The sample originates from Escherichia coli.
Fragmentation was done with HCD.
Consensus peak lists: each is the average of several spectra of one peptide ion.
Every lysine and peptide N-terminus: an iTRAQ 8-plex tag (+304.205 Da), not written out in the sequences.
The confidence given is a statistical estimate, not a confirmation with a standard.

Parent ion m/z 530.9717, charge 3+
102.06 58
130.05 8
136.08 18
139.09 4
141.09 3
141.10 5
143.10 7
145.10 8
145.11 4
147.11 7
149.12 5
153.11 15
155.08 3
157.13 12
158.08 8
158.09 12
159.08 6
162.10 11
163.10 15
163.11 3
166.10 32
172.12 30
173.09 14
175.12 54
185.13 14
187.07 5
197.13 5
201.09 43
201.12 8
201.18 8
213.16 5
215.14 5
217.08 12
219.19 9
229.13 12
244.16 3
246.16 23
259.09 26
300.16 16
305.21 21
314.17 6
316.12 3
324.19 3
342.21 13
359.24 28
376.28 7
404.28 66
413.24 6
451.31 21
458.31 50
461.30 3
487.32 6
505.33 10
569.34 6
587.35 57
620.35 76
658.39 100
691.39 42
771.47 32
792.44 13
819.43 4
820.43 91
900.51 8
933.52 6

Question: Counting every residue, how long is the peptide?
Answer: The peptide has 12 residues.

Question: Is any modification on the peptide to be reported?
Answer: No, there is none to report.

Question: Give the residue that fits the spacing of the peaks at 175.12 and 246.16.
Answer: Between the peaks lies a gap of 71.04, matching alanine (A), for which the residue mass is 71.04.

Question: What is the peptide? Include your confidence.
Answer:
- VTDAEIAEVLAR	0.99

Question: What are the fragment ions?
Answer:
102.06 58 imm. E
130.05 8 ?
136.08 18 ?
139.09 4 ?
141.09 3 ?
141.10 5 ?
143.10 7 ?
145.10 8 ?
145.11 4 ?
147.11 7 ?
149.12 5 ?
153.11 15 ?
155.08 3 ?
157.13 12 IA-CO internal
158.08 8 ?
158.09 12 y1-NH3
159.08 6 DA-CO internal
162.10 11 ?
163.10 15 ?
163.11 3 ?
166.10 32 ?
172.12 30 ?
173.09 14 AE-CO internal
175.12 54 y1
185.13 14 IA internal
187.07 5 DA internal
197.13 5 ?
201.09 43 AE internal
201.12 8 ?
201.18 8 ?
213.16 5 VL internal
215.14 5 ?
217.08 12 TD internal
219.19 9 ?
229.13 12 y2-NH3
244.16 3 ?
246.16 23 y2
259.09 26 ?
300.16 16 AEV internal
305.21 21 intact tag
314.17 6 AEI internal
316.12 3 DAE internal
324.19 3 ?
342.21 13 y3-NH3
359.24 28 y3
376.28 7 a1
404.28 66 b1
413.24 6 IAEV internal
451.31 21 ?
458.31 50 y4
461.30 3 ?
487.32 6 b2-H2O
505.33 10 b2
569.34 6 y5-H2O
587.35 57 y5
620.35 76 b3
658.39 100 y6
691.39 42 b4
771.47 32 y7
792.44 13 a5
819.43 4 ?
820.43 91 b5
900.51 8 y8
933.52 6 b6

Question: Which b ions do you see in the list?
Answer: b1, b2, b3, b4, b5 and b6.